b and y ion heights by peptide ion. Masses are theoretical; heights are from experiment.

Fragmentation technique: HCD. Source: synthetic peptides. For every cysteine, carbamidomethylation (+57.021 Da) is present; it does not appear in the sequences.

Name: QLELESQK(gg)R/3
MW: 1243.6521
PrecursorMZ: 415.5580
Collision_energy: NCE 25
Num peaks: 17
175.119 39 y1
242.150 12 b2
273.161 6 y3²⁺
316.677 37 y4²⁺
371.193 13 b3
381.199 12 y5²⁺
417.257 100 y2
437.741 24 y6²⁺
484.277 16 b4
502.262 12 y7²⁺
535.777 3 b8²⁺
545.315 38 y3
613.319 8 b5
632.347 78 y4
700.351 3 b6
761.390 20 y5
874.474 4 y6

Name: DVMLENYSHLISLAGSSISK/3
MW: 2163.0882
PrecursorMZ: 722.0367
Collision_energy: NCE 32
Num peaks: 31
147.113 10 y1
215.103 100 b2
234.145 29 y2
325.179 2 y7²⁺
346.143 55 b3
347.229 8 y3
434.261 8 y4
459.227 10 b4
521.293 8 y5
545.237 2 b9²⁺
578.314 55 y6
588.270 5 b5
606.851 10 y12²⁺
649.352 56 y7
650.367 23 y13²⁺
731.899 13 y14²⁺
762.436 21 y8
788.920 29 y15²⁺
849.468 84 y9
853.441 69 y16²⁺
909.983 71 y17²⁺
962.552 37 y10
975.504 69 y18²⁺
1075.636 19 y11
1089.467 5 b9
1202.551 18 b10
1212.695 13 y12
1299.727 10 y13
1315.635 5 b11
1402.667 2 b12
1462.790 2 y14

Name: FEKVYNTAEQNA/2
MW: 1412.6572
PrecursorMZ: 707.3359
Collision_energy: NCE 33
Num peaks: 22
204.098 96 y2
277.118 55 b2
332.156 37 y3
405.213 38 b3
441.721 22 b7²⁺
461.199 7 y4
477.240 11 b8²⁺
504.282 100 b4
532.236 7 y5
541.761 12 b9²⁺
605.791 4 b10²⁺
633.284 5 y6
662.812 2 b11²⁺
667.345 46 b5
747.327 3 y7
781.388 24 b6
882.436 27 b7
910.390 3 y8
953.473 35 b8
1082.515 33 b9
1137.553 6 y10
1210.574 15 b10

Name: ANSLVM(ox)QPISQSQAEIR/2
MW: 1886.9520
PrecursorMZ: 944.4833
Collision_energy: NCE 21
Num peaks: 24
175.119 12 y1
273.119 3 b3
288.203 12 y2
386.203 12 b4
417.246 9 y3
485.272 18 b5
488.283 9 y4
616.341 3 y5
632.307 9 b6
702.351 15 y12²⁺
703.373 18 y6
751.885 9 y13²⁺
760.366 33 b7
808.427 6 y14²⁺
831.432 9 y7
851.943 15 y15²⁺
857.419 3 b8
918.464 33 y8
970.503 12 b9
1031.548 3 y9
1128.601 100 y10
1256.659 27 y11
1403.695 36 y12
1502.763 9 y13

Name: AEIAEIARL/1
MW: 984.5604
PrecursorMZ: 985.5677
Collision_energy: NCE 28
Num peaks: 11
201.087 5 b2
314.171 23 b3
359.240 7 y3
385.208 19 b4
472.324 40 y4
514.251 51 b5
627.335 23 b6
672.404 12 y6
698.372 19 b7
785.488 100 y7
854.473 47 b8